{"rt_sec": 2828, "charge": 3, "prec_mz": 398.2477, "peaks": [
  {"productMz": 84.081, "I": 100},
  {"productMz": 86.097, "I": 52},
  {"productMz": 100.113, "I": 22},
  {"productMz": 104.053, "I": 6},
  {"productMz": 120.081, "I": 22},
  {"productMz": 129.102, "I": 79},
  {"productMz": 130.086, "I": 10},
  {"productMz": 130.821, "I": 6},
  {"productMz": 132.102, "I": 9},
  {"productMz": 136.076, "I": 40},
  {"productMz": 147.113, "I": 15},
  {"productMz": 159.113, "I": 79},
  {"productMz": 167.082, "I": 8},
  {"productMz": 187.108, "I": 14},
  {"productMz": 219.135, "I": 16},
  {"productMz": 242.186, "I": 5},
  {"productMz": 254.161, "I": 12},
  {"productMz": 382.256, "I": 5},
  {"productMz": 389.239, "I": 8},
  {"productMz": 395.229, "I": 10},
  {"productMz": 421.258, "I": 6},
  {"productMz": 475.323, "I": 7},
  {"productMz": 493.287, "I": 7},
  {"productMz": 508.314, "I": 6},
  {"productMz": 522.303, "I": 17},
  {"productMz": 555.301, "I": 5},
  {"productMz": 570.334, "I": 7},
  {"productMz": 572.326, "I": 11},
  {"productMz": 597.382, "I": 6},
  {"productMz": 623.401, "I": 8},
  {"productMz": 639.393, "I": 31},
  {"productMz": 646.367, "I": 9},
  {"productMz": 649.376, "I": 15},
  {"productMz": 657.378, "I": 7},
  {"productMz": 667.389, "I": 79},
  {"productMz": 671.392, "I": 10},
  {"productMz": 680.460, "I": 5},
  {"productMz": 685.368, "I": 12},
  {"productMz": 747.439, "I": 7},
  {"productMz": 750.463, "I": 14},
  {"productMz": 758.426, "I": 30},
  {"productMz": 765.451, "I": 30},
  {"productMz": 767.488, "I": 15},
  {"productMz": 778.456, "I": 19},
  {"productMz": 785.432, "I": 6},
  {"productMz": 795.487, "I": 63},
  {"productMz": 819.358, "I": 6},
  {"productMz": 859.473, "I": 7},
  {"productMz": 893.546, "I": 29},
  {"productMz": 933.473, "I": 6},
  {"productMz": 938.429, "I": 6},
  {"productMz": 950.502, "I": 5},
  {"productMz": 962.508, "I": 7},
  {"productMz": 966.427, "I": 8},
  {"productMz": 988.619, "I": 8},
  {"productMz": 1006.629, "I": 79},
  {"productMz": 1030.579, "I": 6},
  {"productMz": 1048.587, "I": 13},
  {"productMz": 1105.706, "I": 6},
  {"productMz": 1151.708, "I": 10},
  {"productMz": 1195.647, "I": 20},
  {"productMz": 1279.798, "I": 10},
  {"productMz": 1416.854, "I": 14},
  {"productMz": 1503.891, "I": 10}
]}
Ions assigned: 84.081 (imm(K-NH3)); 86.097 (imm(L/I)); 120.081 (imm(F)); 129.102 (y1-H2O); 130.086 (y1-NH3); 147.113 (y1); 159.113 (a2); 187.108 (b2); 395.229 (y3); 508.314 (y4); 747.439 (y6-H2O); 765.451 (y6); 893.546 (y7); 988.619 (y8-H2O); 1006.629 (y8); 1105.706 (y9)
Hits:
1. SVLKEKITFK (99%)
Modified residues: none; Error: -1.2 ppm; Source protein: 5'-3' exoribonuclease 1 (XRN1, Q8IZH2); Protein's organism: Homo sapiens; Order not shown by the fragments: E5-K6, T8-F9
Likely interfering peptide: RPKEYTVRF, charge 3, m/z 399.22; its peaks: 254.161 (b2); 382.256 (b3); 421.258 (y3); 522.303 (y4); 685.368 (y5); 1030.579 (b8)

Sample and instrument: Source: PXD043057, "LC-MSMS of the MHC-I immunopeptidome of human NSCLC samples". Organism(s): Homo sapiens. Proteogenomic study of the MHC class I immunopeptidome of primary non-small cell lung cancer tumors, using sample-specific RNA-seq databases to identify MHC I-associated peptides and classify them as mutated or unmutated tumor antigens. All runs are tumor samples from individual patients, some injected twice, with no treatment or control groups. Conditions of this sample: material: lung tumor tissue; clinical group: non-small cell lung carcinoma; extract: MHC class I immunoprecipitation (W6/32), eluted peptides. Undigested sample; no protease applied. The instrument was orbitrap.